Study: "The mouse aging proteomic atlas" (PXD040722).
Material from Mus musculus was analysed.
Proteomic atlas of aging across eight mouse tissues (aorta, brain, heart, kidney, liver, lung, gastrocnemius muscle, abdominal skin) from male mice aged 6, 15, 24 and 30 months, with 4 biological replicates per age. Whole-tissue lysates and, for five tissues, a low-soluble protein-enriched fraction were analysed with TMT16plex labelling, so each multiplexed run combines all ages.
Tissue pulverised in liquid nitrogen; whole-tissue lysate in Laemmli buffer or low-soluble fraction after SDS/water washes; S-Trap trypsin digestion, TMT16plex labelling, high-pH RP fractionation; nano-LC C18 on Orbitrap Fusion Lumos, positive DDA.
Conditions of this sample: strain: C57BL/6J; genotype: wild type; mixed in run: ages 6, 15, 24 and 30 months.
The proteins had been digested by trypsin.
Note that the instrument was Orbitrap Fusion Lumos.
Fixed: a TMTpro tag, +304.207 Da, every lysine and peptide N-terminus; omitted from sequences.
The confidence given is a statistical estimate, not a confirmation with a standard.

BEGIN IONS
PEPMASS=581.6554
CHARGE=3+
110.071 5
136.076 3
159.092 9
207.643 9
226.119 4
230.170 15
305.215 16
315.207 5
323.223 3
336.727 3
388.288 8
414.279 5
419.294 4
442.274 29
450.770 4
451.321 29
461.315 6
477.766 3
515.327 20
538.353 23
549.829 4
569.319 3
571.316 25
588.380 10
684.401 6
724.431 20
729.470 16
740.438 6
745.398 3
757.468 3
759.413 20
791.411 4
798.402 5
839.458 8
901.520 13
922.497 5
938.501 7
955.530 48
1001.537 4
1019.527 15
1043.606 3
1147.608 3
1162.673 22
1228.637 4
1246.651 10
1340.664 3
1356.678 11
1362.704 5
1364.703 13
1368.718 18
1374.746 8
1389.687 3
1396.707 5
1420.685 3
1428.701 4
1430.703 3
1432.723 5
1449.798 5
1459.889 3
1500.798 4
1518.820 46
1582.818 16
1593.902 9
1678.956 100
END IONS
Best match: RAPQM[+15.9949]DWSK
Chance of being right: 99%
Molecular formula: C64[13C]14H125N17[15N]4O21S | Calculated mass: 1741.9431 Da | Error: +0.7 ppm | Matched intensity: 32% | Backbone bonds with an ion: 7 of 8 | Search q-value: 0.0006 | From protein: Na(+)/H(+) exchange regulatory cofactor NHE-RF1 (Nherf1, P70441) | Residues: 339-347
Labelled peaks:
  451.321 y1+
  538.353 y2+
  724.431 y3+
  839.458 y4+
  461.315 b1+
  315.207 b3++
  757.468 b4+
  1019.527 b6+
  922.497 y5-CH4SO+
  1147.608 y7-CH4SO+
  515.327 b2-NH3+
  740.438 b4-NH3+
  955.530 b6-CH4SO+
  1228.637 b8-CH4SO+
  729.470 a4+
  159.092 immonium W
  305.215 whole tag